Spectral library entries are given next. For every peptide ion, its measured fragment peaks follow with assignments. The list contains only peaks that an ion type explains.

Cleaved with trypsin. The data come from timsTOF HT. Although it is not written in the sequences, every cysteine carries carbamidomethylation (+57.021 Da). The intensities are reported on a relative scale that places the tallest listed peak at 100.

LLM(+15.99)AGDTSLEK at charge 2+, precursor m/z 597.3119
374.2116 [17] (b3)
540.7694 [59] (y10 2+)
565.3137 [30] (precursor-CH4SO 2+)
577.3202 [28] (y5)
749.3720 [73] (y7)
820.4058 [90] (y8)
903.4479 [100] (y9-CH4SO)
967.4386 [94] (y9)
Reliability: 0.99